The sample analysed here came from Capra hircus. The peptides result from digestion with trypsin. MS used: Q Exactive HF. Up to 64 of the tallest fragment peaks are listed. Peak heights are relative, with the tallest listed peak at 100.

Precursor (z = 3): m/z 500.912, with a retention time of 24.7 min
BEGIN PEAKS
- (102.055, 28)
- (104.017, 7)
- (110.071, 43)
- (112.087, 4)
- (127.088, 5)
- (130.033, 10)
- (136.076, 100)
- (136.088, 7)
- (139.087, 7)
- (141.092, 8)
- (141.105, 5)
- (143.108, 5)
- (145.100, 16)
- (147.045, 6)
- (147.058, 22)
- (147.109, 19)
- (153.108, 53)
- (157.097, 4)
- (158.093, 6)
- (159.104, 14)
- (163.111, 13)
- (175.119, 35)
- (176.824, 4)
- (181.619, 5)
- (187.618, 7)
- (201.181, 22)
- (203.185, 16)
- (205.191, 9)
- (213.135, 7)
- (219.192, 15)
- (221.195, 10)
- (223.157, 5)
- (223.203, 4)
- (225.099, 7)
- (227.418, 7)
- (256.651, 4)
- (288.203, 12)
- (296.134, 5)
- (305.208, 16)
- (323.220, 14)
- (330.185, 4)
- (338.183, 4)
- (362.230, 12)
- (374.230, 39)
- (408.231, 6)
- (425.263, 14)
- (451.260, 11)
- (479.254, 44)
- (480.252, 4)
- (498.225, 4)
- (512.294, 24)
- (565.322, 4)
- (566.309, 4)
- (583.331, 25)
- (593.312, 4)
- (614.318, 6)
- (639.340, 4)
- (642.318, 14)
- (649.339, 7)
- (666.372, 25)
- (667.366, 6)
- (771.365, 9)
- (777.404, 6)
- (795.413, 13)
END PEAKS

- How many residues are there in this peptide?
  9 residues in total.

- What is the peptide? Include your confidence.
  (+304.21)-C(+71.04)YEM(+15.99)ASHLR
Est. probability: 90%

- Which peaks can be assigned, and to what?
  136.076 imm. Y
479.254 b1+
110.071 imm. H
175.119 y1+
102.055 imm. E
666.372 y6-CH4SO+
583.331 y5+
512.294 y4+
425.263 y3+
642.318 b2+
795.413 y7-CH4SO+
288.203 y2+
451.260 a1+
771.365 b3+
225.099 int(SH)
213.135 y3++
158.093 y1-NH3+
296.134 int(ASH)
112.087 imm. R-NH3
338.183 int(SHL)
565.322 y5-H2O+
566.309 y5-NH3+
256.651 y4++

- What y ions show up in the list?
  y1, y2, y3, y4 and y5.

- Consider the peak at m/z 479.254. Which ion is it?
  That peak, m/z 479.254, is b1+: the first residue (C), charge 1+.

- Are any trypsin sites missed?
  No.